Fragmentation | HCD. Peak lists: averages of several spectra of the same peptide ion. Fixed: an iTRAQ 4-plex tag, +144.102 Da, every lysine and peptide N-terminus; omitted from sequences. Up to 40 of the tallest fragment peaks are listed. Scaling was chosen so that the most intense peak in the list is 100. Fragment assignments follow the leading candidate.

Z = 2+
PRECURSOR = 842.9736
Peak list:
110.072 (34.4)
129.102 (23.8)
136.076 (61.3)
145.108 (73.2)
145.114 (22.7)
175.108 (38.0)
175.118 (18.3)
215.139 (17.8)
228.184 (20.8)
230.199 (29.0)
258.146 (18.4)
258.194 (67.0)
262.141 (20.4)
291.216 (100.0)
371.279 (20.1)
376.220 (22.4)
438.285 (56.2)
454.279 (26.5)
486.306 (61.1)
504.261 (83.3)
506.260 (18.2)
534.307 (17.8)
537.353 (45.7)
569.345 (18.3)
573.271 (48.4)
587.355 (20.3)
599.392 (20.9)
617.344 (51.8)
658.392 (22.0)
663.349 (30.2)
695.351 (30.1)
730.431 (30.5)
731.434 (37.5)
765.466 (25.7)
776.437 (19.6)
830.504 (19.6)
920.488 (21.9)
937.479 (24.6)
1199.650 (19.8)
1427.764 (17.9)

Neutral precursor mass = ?
Multiplying (m/z − 1.00728) by 2 gives a neutral mass of 1683.933 Da.

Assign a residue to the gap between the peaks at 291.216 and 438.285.
With a residue mass of 147.068, phenylalanine (F) matches the gap of 147.069.

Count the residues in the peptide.
It has 12 residues.

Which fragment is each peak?
y1 +K: 291.216
y2 +F: 438.285
y3 +V: 537.353
y5 +LD: 765.466
y9: 1199.650
y11 +LD: 1427.764
b1 +L: 258.194
b2 +L: 371.279
b3 +D: 486.306
b4 +T: 587.355
b5 +A: 658.392
b7 +FD: 920.488
b4-H2O: 569.345
a1: 230.199
cleaved tag: 145.108

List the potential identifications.
LLDTAFDLDVFK
How sure: secure, 99%

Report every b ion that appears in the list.
b1, b2, b3, b4, b5 and b7.